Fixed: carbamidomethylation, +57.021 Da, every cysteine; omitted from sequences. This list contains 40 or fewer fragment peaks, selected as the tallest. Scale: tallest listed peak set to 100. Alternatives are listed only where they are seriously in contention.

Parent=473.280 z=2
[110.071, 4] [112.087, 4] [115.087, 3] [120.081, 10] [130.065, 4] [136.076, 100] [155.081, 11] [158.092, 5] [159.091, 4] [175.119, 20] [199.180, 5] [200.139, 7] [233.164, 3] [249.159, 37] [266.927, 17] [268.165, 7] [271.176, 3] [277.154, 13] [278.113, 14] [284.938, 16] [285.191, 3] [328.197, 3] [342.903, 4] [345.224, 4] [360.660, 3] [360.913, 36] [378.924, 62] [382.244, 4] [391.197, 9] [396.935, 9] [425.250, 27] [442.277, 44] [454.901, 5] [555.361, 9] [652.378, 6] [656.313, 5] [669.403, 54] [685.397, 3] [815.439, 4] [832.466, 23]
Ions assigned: 175.12: y1+, 345.22: y3+, 442.28: y4+, 555.36: y5+, 669.40: y6+, 832.47: y7+, 277.15: b2+, 391.20: b3+, 158.09: y1-NH3+, 271.18: y2-NH3+, 328.20: y3-NH3+, 425.25: y4-NH3+, 652.38: y6-NH3+, 815.44: y7-NH3+, 249.16: a2+, 155.08: internal-PG, 268.17: internal-LPG, 278.11: internal-YN, 112.09: imm R-NH3, 136.08: imm Y
Suggested sequence: IYNLPGLR
Assignment confidence: 0.99
Calculated mass: 944.5444 Da
Bonds covered: 6 of 7
Protein: Coagulation factor V (F5, O88783)
Residues: 1771-1778
Protein's organism: Mus musculus

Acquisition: Source organism: Mus musculus. The study used heparin affinity proteomics to identify heparin-binding proteins in pancreas and plasma of normal mice and mice with caerulein-induced acute pancreatitis. This dataset covers the heparin-bound fraction of plasma from normal mice and mice with acute pancreatitis. The sample: strain: CD1; material: plasma; extract: heparin-bound fraction; health: normal pancreas. Protein digestion was performed with trypsin. Measured on Q Exactive.